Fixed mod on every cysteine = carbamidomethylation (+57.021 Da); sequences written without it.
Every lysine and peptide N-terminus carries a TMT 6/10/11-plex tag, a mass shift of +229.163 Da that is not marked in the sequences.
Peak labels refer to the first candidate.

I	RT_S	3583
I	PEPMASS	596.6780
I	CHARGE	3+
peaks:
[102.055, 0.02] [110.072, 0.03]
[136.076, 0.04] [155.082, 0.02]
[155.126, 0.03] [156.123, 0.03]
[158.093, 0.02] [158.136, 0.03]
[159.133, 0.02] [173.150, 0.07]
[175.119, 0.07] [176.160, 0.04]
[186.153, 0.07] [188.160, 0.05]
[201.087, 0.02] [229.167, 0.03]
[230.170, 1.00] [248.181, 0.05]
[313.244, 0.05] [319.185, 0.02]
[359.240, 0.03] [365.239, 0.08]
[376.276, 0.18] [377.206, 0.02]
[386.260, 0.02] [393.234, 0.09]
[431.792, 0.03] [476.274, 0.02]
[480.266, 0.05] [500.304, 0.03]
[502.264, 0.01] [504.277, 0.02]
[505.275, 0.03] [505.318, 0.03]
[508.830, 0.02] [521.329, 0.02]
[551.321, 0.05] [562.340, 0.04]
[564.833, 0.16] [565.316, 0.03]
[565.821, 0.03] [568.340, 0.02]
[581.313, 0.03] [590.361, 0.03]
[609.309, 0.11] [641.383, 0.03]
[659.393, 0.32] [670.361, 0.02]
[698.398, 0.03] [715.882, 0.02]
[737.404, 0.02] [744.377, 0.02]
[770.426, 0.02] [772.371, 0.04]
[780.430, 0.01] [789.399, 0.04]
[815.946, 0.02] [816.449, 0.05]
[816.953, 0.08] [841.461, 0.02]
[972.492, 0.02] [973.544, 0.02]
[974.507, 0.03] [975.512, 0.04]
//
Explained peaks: y1 +K = 376.276 | y2 +E = 505.318 | y3 +G = 562.340 | y4 +P = 659.393 | y5++ +K = 508.830 | y6++ +Y = 590.361 | y8++ +SE = 698.398 | b1 +Y = 393.234 | b2 +S = 480.266 | b3 +E = 609.309 | b4 +Y = 772.371 | b5++ +K = 565.316 | y4-H2O = 641.383 | a1 = 365.239 | a3 = 581.313 | a4 = 744.377 | internal SEYK = 737.404 | E immonium = 102.055 | Y immonium = 136.076 | cleaved tag = 230.170 | b5++ M+1 = 565.821
What it could be: {"YSEYKPGEK": 0.99}
Monoisotopic mass: 1787.0074 Da
Mass error: +2.7 ppm
Bond coverage: 8 of 8
Neutral mass: 1787.012 Da

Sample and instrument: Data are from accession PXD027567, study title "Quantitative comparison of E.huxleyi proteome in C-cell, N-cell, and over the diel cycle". Organism(s): Emiliania huxleyi. Enzymatic digestion was performed using trypsin. These are HCD spectra acquired on Q Exactive HF.